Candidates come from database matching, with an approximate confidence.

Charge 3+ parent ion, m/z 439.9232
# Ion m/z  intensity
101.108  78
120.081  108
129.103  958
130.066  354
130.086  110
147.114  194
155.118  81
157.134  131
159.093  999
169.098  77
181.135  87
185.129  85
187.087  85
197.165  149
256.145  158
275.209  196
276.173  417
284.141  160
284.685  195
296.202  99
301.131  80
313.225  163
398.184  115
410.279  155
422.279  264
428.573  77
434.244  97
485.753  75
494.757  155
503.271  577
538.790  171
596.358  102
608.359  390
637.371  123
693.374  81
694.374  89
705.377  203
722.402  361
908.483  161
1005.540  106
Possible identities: {"KLAPWNWFKK": "very high"}
PTMs: none | Formula: C67H96N16O12 | Theoretical neutral mass: 1316.7394 Da | Error: +6.4 ppm | Intensity explained: 84% | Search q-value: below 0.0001 | Source protein: Hsp20/alpha crystallin family protein (C3Y92_06030, A0A4V0YQM5) | Residues: 7-16 | Observed mass: 1316.748 Da | Residues whose order the peaks leave open: K1-L2
Assignments: 147.114 = y1 | 275.209 = y2 | 422.279 = y3 | 608.359 = y4 | 722.402 = y5 | 908.483 = y6 | 1005.540 = y7 | 503.271 = y7^2 | 538.790 = y8^2 | 313.225 = b3 | 410.279 = b4 | 596.358 = b5 | 129.103 = y1-H2O | 130.086 = y1-NH3 | 705.377 = y5-NH3 | 494.757 = y7-NH3^2 | 296.202 = b3-NH3 | 693.374 = b6-NH3 | 101.108 = a1 | 434.244 = parent-NH3^3 | 157.134 = int LA-CO | 169.098 = int AP | 185.129 = int LA | 256.145 = int PW-CO | 276.173 = int FK | 284.141 = int PW | 301.131 = int WN | 398.184 = int PWN | 120.081 = F immonium | 159.093 = W immonium

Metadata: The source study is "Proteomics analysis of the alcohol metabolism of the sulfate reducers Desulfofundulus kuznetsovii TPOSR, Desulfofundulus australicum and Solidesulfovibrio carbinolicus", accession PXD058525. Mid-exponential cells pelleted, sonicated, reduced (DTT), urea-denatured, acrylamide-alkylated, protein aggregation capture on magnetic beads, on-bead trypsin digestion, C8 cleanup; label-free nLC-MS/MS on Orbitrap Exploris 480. The sample: material: cells; genotype: wild type; treatment: electron donor: methanol; dose: 20 mM; medium: sulfate basal medium with cobalt and vitamin B12; time: mid-exponential phase. The proteins underwent trypsin digestion. Acquisition: HCD on Orbitrap Exploris 480.